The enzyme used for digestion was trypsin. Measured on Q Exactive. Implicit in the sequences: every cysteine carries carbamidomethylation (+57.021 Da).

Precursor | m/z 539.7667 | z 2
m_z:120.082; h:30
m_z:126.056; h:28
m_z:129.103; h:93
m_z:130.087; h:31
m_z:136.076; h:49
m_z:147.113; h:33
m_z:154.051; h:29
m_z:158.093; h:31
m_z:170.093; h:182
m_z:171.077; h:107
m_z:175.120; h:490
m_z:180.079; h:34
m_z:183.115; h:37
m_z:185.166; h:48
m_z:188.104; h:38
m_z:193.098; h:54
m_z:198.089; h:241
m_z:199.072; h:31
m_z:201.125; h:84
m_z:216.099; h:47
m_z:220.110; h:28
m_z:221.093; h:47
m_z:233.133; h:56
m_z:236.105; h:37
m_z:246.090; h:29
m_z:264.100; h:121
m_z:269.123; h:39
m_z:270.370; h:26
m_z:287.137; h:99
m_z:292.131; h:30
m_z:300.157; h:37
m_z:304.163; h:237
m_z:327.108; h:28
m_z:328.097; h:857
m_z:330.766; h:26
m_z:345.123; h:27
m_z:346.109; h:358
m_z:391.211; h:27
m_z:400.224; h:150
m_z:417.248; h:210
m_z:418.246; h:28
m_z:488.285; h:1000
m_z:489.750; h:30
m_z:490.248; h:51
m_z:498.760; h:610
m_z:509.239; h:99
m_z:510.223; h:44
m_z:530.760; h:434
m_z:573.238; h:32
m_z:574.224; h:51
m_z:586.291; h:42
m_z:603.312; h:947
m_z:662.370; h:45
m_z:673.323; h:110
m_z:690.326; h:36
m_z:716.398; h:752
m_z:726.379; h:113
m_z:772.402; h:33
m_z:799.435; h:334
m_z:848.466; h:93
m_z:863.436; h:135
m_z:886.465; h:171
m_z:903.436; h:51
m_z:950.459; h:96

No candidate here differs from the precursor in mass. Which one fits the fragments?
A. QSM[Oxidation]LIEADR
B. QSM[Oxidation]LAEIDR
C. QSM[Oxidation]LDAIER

C, namely QSM[Oxidation]LDAIER. b and y ions matched to peaks: 6 for A, 6 for B and 9 for C.

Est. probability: 99%
Marked peaks:
y1-NH3: 158.093
y1: 175.120
a2: 188.104
b2-H2O: 198.089
b2-NH3: 199.072
b2: 216.099
y2-NH3: 287.137
int(LDA): 300.157
y2: 304.163
b3-H2O: 345.123
b3-NH3: 346.109
y3-NH3: 400.224
y3: 417.248
y4: 488.285
p-H2O++: 530.760
b5-H2O: 573.238
b5-NH3: 574.224
y5-NH3: 586.291
y5: 603.312
y6: 716.398
y7-CH4SO: 799.435
y7: 863.436
y8-CH4SO: 886.465
y8: 950.459